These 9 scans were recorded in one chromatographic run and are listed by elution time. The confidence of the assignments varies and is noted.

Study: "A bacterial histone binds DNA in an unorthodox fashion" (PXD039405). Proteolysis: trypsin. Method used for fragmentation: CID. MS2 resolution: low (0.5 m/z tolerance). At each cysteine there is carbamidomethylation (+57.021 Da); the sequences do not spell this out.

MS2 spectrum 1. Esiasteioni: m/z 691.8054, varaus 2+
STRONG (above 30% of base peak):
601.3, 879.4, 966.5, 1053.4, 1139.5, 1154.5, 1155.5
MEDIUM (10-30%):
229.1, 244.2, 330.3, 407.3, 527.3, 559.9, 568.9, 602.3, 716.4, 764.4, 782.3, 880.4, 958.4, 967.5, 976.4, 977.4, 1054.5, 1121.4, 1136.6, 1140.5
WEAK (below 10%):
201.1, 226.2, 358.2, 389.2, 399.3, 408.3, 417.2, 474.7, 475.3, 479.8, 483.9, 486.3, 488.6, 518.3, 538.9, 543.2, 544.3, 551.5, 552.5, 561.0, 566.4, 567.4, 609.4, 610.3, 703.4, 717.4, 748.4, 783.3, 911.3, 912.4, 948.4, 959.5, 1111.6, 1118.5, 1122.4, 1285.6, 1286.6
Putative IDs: no reliable match

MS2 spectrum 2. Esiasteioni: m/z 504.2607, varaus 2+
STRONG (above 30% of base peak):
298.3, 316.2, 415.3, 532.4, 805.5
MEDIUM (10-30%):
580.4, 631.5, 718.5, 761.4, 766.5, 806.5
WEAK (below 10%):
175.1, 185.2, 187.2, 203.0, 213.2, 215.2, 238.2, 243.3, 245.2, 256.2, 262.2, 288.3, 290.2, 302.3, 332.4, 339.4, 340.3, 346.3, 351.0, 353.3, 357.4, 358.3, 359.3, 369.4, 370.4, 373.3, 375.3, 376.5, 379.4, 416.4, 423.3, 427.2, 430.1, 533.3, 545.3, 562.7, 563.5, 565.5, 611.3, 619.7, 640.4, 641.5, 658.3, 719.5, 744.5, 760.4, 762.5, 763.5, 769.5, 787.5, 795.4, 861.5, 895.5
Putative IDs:
- AMSSVSLGQK: moderate, 80%
Assigned peaks: 175.1 = a2+; 185.2 = b2-H2O+; 203.0 = b2+; 262.2 = a3+; 290.2 = b3+; 316.2 = y6++; 332.4 = y3+; 359.3 = b4-H2O+; 532.4 = y5+; 533.3 = y5+ 13C; 545.3 = b6-H2O+; 563.5 = b6+; 631.5 = y6+; 718.5 = y7+; 719.5 = y7+ 13C; 787.5 = y8-H2O+; 805.5 = y8+; 806.5 = y8+ 13C; 861.5 = b9+

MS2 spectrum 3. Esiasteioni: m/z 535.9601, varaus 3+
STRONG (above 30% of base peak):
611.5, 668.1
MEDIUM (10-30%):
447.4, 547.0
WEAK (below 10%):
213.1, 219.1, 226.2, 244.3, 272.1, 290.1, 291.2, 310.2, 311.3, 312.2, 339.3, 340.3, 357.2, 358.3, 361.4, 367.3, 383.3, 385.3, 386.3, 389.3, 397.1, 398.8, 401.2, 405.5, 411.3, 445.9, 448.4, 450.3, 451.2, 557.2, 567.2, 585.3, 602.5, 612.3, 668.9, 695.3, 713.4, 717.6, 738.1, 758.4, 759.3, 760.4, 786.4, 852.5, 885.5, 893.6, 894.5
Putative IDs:
- GVDISQVFSAKDIAR: moderate, 70%
Assigned peaks: 244.3 = a3+; 272.1 = b3+; 357.2 = a4+; 385.3 = b4+; 386.3 = b4+ 13C; 602.5 = y5+; 611.5 = y11++; 668.1 = y12++; 760.4 = y7+

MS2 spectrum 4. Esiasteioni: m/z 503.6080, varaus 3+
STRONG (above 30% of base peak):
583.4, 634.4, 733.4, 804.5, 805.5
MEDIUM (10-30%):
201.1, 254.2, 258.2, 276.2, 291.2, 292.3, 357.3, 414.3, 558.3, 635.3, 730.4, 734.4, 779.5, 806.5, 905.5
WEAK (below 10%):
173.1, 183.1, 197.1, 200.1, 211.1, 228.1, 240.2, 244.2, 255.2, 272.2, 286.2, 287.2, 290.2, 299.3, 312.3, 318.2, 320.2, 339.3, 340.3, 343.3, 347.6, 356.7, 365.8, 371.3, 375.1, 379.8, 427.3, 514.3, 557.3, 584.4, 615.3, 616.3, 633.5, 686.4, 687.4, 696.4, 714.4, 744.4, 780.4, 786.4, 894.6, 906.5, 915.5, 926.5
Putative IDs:
- RVGNSTDPVPLEPK: strong, 85%
Theoretical neutral mass: 1507.7995 Da
Assigned peaks: 228.1 = a2+; 244.2 = y2+; 292.3 = y5++; 356.7 = b7-H2O++; 365.8 = b7++; 414.3 = b8++; 427.3 = b4+; 514.3 = b5+; 583.4 = y5+; 584.4 = y5+ 13C; 615.3 = b6+; 616.3 = b6+ 13C; 633.5 = b12++; 730.4 = b7+; 779.5 = y7+; 780.4 = y7+ 13C; 894.6 = y8+; 926.5 = b9+

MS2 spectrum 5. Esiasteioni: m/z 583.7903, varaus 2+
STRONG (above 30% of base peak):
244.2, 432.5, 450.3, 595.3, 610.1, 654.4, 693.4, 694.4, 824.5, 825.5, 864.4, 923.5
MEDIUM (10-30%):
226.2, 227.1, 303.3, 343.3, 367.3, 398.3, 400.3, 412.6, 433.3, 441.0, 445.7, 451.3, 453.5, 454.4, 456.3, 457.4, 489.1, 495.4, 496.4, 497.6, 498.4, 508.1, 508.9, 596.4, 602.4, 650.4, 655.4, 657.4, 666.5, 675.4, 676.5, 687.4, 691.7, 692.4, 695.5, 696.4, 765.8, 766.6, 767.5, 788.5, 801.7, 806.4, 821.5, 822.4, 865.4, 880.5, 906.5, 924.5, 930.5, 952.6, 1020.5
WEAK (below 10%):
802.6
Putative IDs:
- DQVMDQFRK: moderate, 75%
Assigned peaks: 226.2 = b2-H2O+; 244.2 = b2+; 303.3 = y2+; 343.3 = b3+; 450.3 = y3+; 451.3 = y3+ 13C; 456.3 = b4-H2O+; 675.4 = y5-H2O+; 693.4 = y5+; 806.4 = y6-H2O+; 824.5 = y6+; 825.5 = y6+ 13C; 864.4 = b7+; 865.4 = b7+ 13C; 906.5 = y7-NH3+; 923.5 = y7+; 924.5 = y7+ 13C; 1020.5 = b8+

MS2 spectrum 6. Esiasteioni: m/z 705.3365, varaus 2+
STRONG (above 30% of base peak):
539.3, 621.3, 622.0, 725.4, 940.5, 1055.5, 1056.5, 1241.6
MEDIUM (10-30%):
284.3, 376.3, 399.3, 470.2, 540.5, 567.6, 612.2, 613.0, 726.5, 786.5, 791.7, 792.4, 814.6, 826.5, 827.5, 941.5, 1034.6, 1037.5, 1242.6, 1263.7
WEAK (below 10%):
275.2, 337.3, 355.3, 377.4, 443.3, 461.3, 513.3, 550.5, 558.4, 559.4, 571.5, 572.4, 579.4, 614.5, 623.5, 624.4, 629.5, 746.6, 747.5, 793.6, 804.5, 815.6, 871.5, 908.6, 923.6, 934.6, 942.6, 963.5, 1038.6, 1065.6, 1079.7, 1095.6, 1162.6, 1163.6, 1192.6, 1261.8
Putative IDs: none found

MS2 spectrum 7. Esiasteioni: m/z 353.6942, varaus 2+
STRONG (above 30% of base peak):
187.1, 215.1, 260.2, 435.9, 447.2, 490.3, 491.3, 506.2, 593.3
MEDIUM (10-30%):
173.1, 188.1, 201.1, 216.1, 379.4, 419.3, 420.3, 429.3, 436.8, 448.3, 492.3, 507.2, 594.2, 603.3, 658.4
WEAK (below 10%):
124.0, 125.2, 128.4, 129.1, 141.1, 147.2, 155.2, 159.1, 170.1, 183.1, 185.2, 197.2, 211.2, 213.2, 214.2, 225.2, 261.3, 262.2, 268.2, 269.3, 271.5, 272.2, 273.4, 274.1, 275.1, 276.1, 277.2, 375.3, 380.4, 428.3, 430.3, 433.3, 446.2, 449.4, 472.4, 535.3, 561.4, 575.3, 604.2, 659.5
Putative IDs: no peptide assigned

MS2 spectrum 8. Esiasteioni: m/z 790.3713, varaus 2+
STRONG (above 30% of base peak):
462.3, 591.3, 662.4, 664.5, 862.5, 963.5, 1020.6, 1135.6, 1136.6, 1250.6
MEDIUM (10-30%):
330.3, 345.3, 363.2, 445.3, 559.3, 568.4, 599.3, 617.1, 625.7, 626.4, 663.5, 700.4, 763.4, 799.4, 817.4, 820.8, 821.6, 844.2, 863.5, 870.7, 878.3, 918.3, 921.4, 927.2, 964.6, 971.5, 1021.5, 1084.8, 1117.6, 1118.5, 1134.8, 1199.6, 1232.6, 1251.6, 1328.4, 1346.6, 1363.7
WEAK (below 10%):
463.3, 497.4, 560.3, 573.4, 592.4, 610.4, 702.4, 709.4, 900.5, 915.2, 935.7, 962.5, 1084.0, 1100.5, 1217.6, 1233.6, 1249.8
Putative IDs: no peptide assigned

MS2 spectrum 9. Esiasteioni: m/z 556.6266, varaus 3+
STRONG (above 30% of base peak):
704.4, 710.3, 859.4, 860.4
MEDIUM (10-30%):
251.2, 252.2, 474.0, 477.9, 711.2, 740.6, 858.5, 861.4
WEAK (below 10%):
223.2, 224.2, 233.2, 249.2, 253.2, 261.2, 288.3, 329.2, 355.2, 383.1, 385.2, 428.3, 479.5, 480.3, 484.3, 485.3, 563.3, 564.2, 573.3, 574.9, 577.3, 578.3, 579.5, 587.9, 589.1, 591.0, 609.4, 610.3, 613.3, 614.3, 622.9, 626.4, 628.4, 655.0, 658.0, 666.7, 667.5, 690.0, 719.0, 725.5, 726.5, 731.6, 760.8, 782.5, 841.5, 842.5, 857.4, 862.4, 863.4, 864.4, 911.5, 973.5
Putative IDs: no reliable match